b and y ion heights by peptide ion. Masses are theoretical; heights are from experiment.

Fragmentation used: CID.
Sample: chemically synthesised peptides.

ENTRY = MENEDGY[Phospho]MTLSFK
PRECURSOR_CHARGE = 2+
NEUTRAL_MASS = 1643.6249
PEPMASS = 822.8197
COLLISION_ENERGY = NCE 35
# mass/charge | Relative | label
261.090 | 200 | b2
294.181 | 160 | y2
363.696 | 20 | y6 2+
375.133 | 150 | b3
381.213 | 919 | y3
485.211 | 30 | y7 2+
494.297 | 260 | y4
504.176 | 250 | b4
571.235 | 50 | y9 2+
595.345 | 460 | y5
619.203 | 370 | b5
635.757 | 140 | y10 2+
676.224 | 90 | b6
692.778 | 989 | y11 2+
726.385 | 579 | y6
757.299 | 190 | y12 2+
919.254 | 140 | b7
969.415 | 290 | y7
1026.437 | 949 | y8
1050.294 | 120 | b8
1141.464 | 999 | y9
1151.342 | 50 | b9
1264.426 | 170 | b10
1270.506 | 220 | y10
1351.458 | 50 | b11
1384.549 | 340 | y11
1498.527 | 30 | b12
1513.592 | 10 | y12

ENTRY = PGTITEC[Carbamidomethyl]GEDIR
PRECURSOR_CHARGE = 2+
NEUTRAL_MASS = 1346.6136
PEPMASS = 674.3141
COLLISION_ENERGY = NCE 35
# mass/charge | Relative | label
256.129 | 70 | b3
288.203 | 869 | y2
369.213 | 60 | b4
403.230 | 70 | y3
439.687 | 10 | y7 2+
470.261 | 50 | b5
490.211 | 10 | y8 2+
532.273 | 50 | y4
546.753 | 10 | y9 2+
589.294 | 370 | y5
597.277 | 60 | y10 2+
599.304 | 100 | b6
625.788 | 40 | y11 2+
749.325 | 300 | y6
759.334 | 40 | b7
878.367 | 270 | y7
945.398 | 50 | b9
979.415 | 679 | y8
1060.425 | 999 | b10
1092.499 | 130 | y9
1173.509 | 50 | b11
1193.547 | 80 | y10
1250.568 | 60 | y11

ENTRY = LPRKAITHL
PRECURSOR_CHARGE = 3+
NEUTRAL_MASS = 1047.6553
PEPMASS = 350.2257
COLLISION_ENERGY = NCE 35
# mass/charge | Relative | label
132.102 | 40 | y1
248.174 | 40 | b4 2+
269.161 | 20 | y2
277.668 | 10 | y5 2+
283.692 | 50 | b5 2+
370.208 | 40 | y3
419.767 | 40 | y7 2+
459.288 | 669 | b8 2+
468.293 | 999 | y8 2+
483.293 | 30 | y4
495.340 | 30 | b4
554.330 | 20 | y5
566.377 | 10 | b5

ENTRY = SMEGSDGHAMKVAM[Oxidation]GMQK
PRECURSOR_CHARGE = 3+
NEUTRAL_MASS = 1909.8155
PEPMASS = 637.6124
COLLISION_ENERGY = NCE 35
# mass/charge | Relative | label
219.080 | 50 | b2
348.122 | 20 | b3
436.664 | 10 | b9 2+
463.233 | 20 | y4
492.176 | 20 | b5
520.258 | 10 | y9 2+
566.232 | 90 | b11 2+
607.203 | 40 | b6
610.269 | 70 | y5
615.766 | 50 | b12 2+
624.307 | 20 | y11 2+
652.817 | 60 | y12 2+
681.306 | 30 | y6
710.331 | 40 | y13 2+
724.802 | 20 | b14 2+
753.847 | 70 | y14 2+
780.374 | 20 | y7
782.357 | 410 | y15 2+
818.833 | 20 | b16 2+
846.879 | 999 | y16 2+
882.862 | 30 | b17 2+
908.469 | 10 | y8
912.399 | 20 | y17 2+

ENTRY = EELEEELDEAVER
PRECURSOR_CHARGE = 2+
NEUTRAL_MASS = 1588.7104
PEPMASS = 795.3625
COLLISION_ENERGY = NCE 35
# mass/charge | Relative | label
259.092 | 110 | b2
304.162 | 230 | y2
372.177 | 150 | b3
403.230 | 280 | y3
474.267 | 390 | y4
501.219 | 130 | b4
603.310 | 340 | y5
609.778 | 40 | y10 2+
630.262 | 90 | b5
666.320 | 230 | y11 2+
718.337 | 999 | y6
730.841 | 20 | y12 2+
759.304 | 170 | b6
831.421 | 739 | y7
872.388 | 200 | b7
960.463 | 689 | y8
987.415 | 130 | b8
1089.506 | 669 | y9
1116.458 | 120 | b9
1187.495 | 140 | b10
1218.548 | 270 | y10
1286.563 | 130 | b11
1331.633 | 140 | y11
1415.606 | 50 | b12

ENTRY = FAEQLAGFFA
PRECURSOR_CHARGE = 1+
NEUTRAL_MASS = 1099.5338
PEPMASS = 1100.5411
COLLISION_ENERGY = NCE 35
# mass/charge | Relative | label
589.298 | 50 | b5
625.334 | 30 | y6
660.335 | 90 | b6
717.357 | 80 | b7
753.393 | 40 | y7
864.425 | 789 | b8
882.436 | 40 | y8
1011.493 | 999 | b9

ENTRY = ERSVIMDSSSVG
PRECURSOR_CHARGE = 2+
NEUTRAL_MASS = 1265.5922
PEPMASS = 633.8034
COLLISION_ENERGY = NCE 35
# mass/charge | Relative | label
262.140 | 21 | y3
286.151 | 21 | b2
349.172 | 21 | y4
416.205 | 21 | b7 2+
436.204 | 51 | y5
459.721 | 41 | b8 2+
472.251 | 82 | b4
503.237 | 51 | b9 2+
546.753 | 144 | b10 2+
551.231 | 103 | y6
569.282 | 175 | y11 2+
585.336 | 247 | b5
596.287 | 999 | b11 2+
682.271 | 144 | y7
716.376 | 155 | b6
795.355 | 62 | y8
831.403 | 144 | b7
918.435 | 51 | b8
981.456 | 41 | y10
1005.467 | 103 | b9
1092.499 | 237 | b10

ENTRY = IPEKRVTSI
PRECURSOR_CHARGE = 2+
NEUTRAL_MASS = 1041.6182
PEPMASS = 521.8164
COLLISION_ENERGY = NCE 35
# mass/charge | Relative | label
211.144 | 10 | b2
340.187 | 20 | b3
412.753 | 20 | b7 2+
416.748 | 30 | y7 2+
456.269 | 90 | b8 2+
465.274 | 999 | y8 2+
468.282 | 10 | b4
575.351 | 20 | y5
703.446 | 60 | y6
832.489 | 60 | y7
929.541 | 40 | y8

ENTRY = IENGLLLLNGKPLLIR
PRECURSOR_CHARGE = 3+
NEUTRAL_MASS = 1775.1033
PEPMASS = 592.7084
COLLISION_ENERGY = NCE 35
# mass/charge | Relative | label
243.134 | 80 | b2
357.177 | 10 | b3
398.774 | 10 | y7 2+
455.795 | 40 | y8 2+
512.337 | 40 | y9 2+
527.282 | 30 | b5
568.879 | 50 | y10 2+
583.351 | 30 | b11 2+
611.424 | 60 | y5
625.421 | 90 | y11 2+
640.366 | 10 | b6
681.963 | 60 | y12 2+
710.474 | 140 | y13 2+
753.451 | 20 | b7
767.496 | 999 | y14 2+
796.540 | 10 | y7
832.017 | 200 | y15 2+

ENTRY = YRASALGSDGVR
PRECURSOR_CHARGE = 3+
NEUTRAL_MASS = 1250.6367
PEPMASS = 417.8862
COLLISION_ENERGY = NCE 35
# mass/charge | Relative | label
175.119 | 29 | y1
267.138 | 114 | y5 2+
274.187 | 29 | y2
275.143 | 57 | b5 2+
295.648 | 342 | y6 2+
331.209 | 999 | y3
352.190 | 86 | y7 2+
360.195 | 228 | b7 2+
391.209 | 29 | b3
403.711 | 257 | b8 2+
446.236 | 228 | y4
461.225 | 342 | b9 2+
533.268 | 200 | y5
539.270 | 57 | b11 2+
549.278 | 257 | b5
590.289 | 514 | y6
662.362 | 342 | b6
719.383 | 57 | b7

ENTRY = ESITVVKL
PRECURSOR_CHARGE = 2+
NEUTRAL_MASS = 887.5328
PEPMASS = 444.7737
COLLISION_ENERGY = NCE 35
# mass/charge | Relative | label
132.102 | 103 | y1
217.082 | 82 | b2
260.197 | 999 | y2
280.194 | 21 | y5 2+
330.166 | 31 | b3
336.736 | 62 | y6 2+
359.265 | 999 | y3
379.226 | 175 | b7 2+
380.252 | 165 | y7 2+
431.214 | 31 | b4
458.334 | 412 | y4
530.282 | 41 | b5
559.381 | 360 | y5
629.350 | 93 | b6
672.465 | 113 | y6
757.445 | 185 | b7

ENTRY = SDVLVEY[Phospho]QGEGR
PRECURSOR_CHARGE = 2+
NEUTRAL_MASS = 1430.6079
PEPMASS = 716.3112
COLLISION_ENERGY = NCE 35
# mass/charge | Relative | label
232.140 | 100 | y2
302.135 | 260 | b3
361.183 | 160 | y3
395.150 | 10 | y6 2+
415.219 | 320 | b4
418.204 | 200 | y4
459.671 | 20 | y7 2+
509.206 | 50 | y8 2+
514.287 | 380 | b5
546.263 | 200 | y5
565.748 | 270 | y9 2+
615.282 | 150 | y10 2+
643.330 | 240 | b6
672.795 | 70 | y11 2+
789.293 | 410 | y6
886.359 | 200 | b7
918.335 | 999 | y7
1014.418 | 150 | b8
1017.404 | 779 | y8
1071.439 | 130 | b9
1130.488 | 160 | y9
1200.482 | 160 | b10
1229.556 | 10 | y10
1257.504 | 150 | b11

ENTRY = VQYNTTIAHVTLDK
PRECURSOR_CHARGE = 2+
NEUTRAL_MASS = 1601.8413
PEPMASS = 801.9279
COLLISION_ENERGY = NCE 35
# mass/charge | Relative | label
228.134 | 40 | b2
262.140 | 70 | y2
375.224 | 80 | y3
391.198 | 90 | b3
392.222 | 20 | y7 2+
476.271 | 360 | y4
505.241 | 40 | b4
549.811 | 30 | y10 2+
575.340 | 230 | y5
606.288 | 120 | b5
671.362 | 70 | b12 2+
688.364 | 729 | y12 2+
707.336 | 40 | b6
712.399 | 460 | y6
728.875 | 40 | b13 2+
752.394 | 210 | y13 2+
783.436 | 999 | y7
820.420 | 50 | b7
891.457 | 30 | b8
896.520 | 430 | y8
997.568 | 559 | y9
1028.516 | 150 | b9
1098.615 | 390 | y10
1127.584 | 320 | b10
1212.658 | 470 | y11
1228.632 | 100 | b11
1341.716 | 120 | b12
1375.722 | 689 | y12
1456.743 | 150 | b13

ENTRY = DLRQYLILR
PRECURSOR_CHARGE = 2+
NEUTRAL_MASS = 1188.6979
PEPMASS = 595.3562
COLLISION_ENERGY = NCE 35
# mass/charge | Relative | label
175.119 | 10 | y1
481.301 | 20 | y7 2+
537.843 | 999 | y8 2+
677.434 | 20 | y5
789.425 | 20 | b6
805.493 | 30 | y6
902.509 | 20 | b7
1015.594 | 20 | b8